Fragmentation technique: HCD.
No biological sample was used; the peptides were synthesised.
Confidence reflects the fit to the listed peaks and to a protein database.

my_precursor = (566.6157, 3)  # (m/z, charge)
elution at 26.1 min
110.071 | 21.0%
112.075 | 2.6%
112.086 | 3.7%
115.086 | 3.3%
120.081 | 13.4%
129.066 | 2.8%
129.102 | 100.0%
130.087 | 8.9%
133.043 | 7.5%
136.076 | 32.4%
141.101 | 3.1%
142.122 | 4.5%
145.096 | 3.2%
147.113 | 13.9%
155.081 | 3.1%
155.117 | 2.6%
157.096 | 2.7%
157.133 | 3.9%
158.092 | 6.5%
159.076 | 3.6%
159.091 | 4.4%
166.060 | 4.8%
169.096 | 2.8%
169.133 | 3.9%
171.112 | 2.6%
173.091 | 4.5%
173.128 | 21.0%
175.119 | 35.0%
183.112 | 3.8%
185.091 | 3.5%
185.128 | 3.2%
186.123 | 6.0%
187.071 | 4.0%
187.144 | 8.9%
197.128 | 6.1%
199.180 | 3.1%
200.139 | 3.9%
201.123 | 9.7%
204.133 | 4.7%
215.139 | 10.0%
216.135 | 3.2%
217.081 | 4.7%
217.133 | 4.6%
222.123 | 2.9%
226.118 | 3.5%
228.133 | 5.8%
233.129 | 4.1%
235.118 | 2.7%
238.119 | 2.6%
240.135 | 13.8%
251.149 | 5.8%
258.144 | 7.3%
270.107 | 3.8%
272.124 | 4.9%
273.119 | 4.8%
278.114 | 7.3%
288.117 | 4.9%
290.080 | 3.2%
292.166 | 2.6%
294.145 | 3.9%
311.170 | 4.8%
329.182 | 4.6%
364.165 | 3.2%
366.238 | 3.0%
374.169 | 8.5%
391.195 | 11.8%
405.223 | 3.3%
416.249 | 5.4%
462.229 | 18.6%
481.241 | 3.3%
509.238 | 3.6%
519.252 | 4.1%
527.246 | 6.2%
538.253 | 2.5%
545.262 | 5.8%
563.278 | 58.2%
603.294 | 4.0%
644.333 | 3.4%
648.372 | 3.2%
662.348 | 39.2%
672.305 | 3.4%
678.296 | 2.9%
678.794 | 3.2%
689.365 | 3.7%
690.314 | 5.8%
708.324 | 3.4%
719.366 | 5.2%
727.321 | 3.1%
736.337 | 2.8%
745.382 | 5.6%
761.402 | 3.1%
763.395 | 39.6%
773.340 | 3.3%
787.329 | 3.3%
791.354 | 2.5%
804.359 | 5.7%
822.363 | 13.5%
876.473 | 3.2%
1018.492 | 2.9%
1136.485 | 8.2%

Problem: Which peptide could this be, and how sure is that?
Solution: EKASEYNITVTATDR (0.99)

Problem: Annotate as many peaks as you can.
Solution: 175.119 y1, 391.195 y3, 462.229 y4, 563.278 y5, 662.348 y6, 763.395 y7, 876.473 y8, 258.144 b2, 329.182 b3, 545.262 b5, 708.324 b6, 822.363 b7, 158.092 y1-NH3, 273.119 y2-NH3, 374.169 y3-NH3, 644.333 y6-H2O, 745.382 y7-H2O, 240.135 b2-H2O, 311.170 b3-H2O, 527.246 b5-H2O, 690.314 b6-H2O, 804.359 b7-H2O, 1018.492 b9-H2O, 145.096 internal TA-CO, 155.081 internal TA-H2O, 159.076 internal AS, 173.091 internal TA, 173.128 internal TV-CO, 183.112 internal TV-H2O, 187.144 internal IT-CO, 197.128 internal IT-H2O, 200.139 internal KA, 201.123 internal TV, 215.139 internal IT, 217.081 internal SE, 228.133 internal NI, 270.107 internal ASE-H2O, 278.114 internal YN, 288.117 internal ASE, 112.086 imm R-NH3, 136.076 imm Y

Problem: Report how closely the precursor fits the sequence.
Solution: The m/z calculates to 566.6162, so the error is -0.9 ppm.

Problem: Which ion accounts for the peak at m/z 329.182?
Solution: What appears at m/z 329.182 is b3, namely the first 3 residues (EKA), charge 1+.